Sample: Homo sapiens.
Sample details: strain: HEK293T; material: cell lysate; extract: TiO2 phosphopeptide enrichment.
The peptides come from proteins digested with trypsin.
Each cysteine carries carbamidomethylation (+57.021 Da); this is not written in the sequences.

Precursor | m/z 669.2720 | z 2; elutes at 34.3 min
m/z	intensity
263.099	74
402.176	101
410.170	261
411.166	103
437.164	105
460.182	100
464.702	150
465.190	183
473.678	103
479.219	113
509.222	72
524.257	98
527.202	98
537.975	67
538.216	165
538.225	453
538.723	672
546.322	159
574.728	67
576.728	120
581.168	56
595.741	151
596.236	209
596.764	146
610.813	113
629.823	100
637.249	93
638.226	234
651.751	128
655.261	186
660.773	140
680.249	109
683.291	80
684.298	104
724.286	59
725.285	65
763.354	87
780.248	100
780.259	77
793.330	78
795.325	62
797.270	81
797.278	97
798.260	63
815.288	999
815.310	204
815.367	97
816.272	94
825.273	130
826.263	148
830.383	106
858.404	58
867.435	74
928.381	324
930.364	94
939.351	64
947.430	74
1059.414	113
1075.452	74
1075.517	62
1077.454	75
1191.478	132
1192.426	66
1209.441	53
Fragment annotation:
  527.20 y3 +Y(+79.97)HK
  655.26 y4 +Q
  815.29 y5 +C
  928.38 y6 +L
  1075.45 y7 +F
  538.23 y7^2+
  595.74 y8^2+ +D
  263.10 b2 +FD
  410.17 b3 +F
  683.29 b5 +LC
  637.25 y4-H2O
  638.23 y4-NH3
  798.26 y5-NH3
  793.33 b6-H2O
Match: FDFLCQY(+79.97)HK
Match probability: 99%
Chemical formula: C59H81N14O18PS; Precursor mass error: -1.3 ppm; Cleavages seen: 6 of 8; Protein match: Obg-like ATPase 1 (OLA1, Q9NTK5); Protein's organism: Homo sapiens; Residues the ladder does not order: Y7-K9